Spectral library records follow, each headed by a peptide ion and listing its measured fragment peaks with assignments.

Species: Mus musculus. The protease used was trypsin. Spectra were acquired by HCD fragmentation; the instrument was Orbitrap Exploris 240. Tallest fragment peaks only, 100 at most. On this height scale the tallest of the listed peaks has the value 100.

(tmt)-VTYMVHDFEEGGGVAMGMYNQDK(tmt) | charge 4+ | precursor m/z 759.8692
110.071  26 H immonium
111.081  9
117.070  33
119.086  27
120.081  15 F immonium
121.065  18
121.101  23
123.081  35
125.060  32
133.065  19
133.101  31
135.081  22
136.076  68 Y immonium
137.096  10
139.075  11
141.070  8
141.091  18
143.070  12
143.086  21
145.101  22
147.081  15
147.117  17
149.096  34
151.075  21
153.091  10
155.086  9
157.101  25
159.081  13
159.117  17
161.096  13
163.112  8
165.091  11
167.107  21
169.086  12
169.101  13
171.117  12
173.096  8
173.133  10
175.112  23
177.091  26
179.107  12
183.117  14
185.097  9
185.133  11
187.112  10
189.128  8
191.107  10
193.122  26
195.102  15
201.128  17
203.107  11
205.122  11
209.133  9
210.026  11
211.010  11
217.123  8
219.138  19
221.117  15
227.143  11
229.123  9
230.170  40 whole tag
237.149  10 y2-H2O++
245.154  14
247.133  12
248.181  10
263.164  12
265.143  9
273.149  9
289.180  11
291.159  9
297.185  8
315.196  8
376.276  41 y1
491.304  39 y2
538.277  35 b7++
602.335  13 y3-NH3
611.812  19 b8++
617.419  9
619.363  26 y3
676.334  26 b9++
716.378  13 y4-NH3
724.392  18 b4
733.406  33 y4
740.854  24 b10++
769.365  13 b11++
797.875  24 b12++
807.097  8
812.387  12
817.383  11 b13-H2O++
823.461  27 b5
826.386  100 b13++
861.923  22
875.920  52 b14++
879.443  9 y5-NH3
896.471  19 y5
911.439  40 b15++
936.180  8
959.858  22
1075.546  10 b7
1084.528  8 y7
Probability: 99%

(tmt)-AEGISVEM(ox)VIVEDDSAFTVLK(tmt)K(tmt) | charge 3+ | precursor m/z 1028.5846
110.071  16
117.070  25
119.086  20
120.081  17 F immonium
121.065  15
121.101  12
123.081  22
125.060  15
133.065  16
133.101  20
135.081  17
136.076  15
137.096  7
138.055  100
139.076  7
141.091  14
143.070  7
143.086  13
144.066  15
145.101  16
147.081  13
147.117  10
149.096  23
151.076  13
153.091  8
155.086  7
157.101  16
159.081  10
159.117  12
161.096  10
163.061  8
163.112  6
165.091  8
167.107  11
168.066  31
169.086  8
169.102  12
171.118  7
173.097  9
173.133  9
175.112  14
177.091  18
179.107  10
183.117  10
185.133  9
186.076  33
187.113  8
191.107  6
193.123  18
195.102  13
201.128  13
203.107  7
204.087  68
205.122  8
209.133  8
210.025  10
211.010  8
219.138  15
221.118  12
230.170  33 whole tag
237.149  8
245.154  11
247.134  8
248.181  8
263.165  7
265.144  7
271.170  7
273.149  6
274.092  7
289.181  8
291.160  7
366.140  6
376.277  23 y1
384.727  8
430.249  7 b2
487.272  8 b3
531.770  7
549.307  7
572.361  7 a4
597.406  8 y6++
600.357  16 b4
676.440  14 y8++
687.388  20 b5
733.535  12 y2
786.457  21 b6
846.619  13 y3
915.500  18 b7
945.688  9 y4
998.537  13 b8-CH4SO
1001.574  7
1007.246  13 parent-CH4SO+++
1007.580  36 parent-CH4SO+++ isotope
1046.736  11 y5
1062.534  13 b8
1097.604  11 b9-CH4SO
1161.604  10 b9
1193.809  9 y6
1210.688  8 b10-CH4SO
1431.809  6
1581.931  7 y10
Probability: 99%

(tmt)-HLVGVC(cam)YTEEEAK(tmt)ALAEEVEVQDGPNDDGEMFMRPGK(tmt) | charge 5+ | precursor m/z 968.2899
110.071  30 H immonium
111.081  7
117.070  20
119.086  20
120.081  12 F immonium
121.065  15
121.101  14
123.081  21
125.060  18
133.065  13
133.101  22
135.081  15
136.076  17 Y immonium
137.096  7
138.055  100
139.076  7
141.091  12
143.070  7
143.086  13
144.066  11
145.050  18
145.101  13
147.081  11
147.117  10
149.096  23
151.076  16
153.091  10
157.101  18
159.081  7
159.092  7
159.117  11
161.096  12
163.060  18
165.091  7
167.107  13
168.066  36
169.086  9
169.102  8
171.117  9
175.112  18
177.091  19
179.107  11
183.118  10
185.097  7
185.133  8
186.076  25
191.107  7
193.123  18
195.102  10
201.128  11
203.107  9
204.087  76
205.123  7
209.133  8
210.026  12
211.010  9
219.138  16
221.118  13
227.144  6
229.122  7
230.170  20 whole tag
237.149  8
245.154  9
247.133  8
248.181  7
263.165  10
289.181  8
291.160  8
366.140  13
367.229  8 b1
376.276  16 y1
448.256  7 b6++
480.314  7 b2
530.352  10 y3
579.384  12 b3
634.341  16
641.337  30 y9++
659.018  9 b13+++
659.352  12 b13+++ isotope
682.697  7 b14+++
698.850  16 y10++
709.353  9 b10++
735.475  12 b5
758.478  22
773.874  9 b11++
786.531  7
861.912  22 y13++
890.423  53 y14++
947.937  25 y15++
988.023  15 b13++
1003.450  14 y16-NH3++
1011.966  12 y16++
1023.541  17 b14++
1061.495  6 y17++
1080.086  17 b15++
1115.603  14 b16++
1137.264  13
1180.126  10 b17++
1244.646  20 b18++
1358.701  13 b20++
Probability: 99%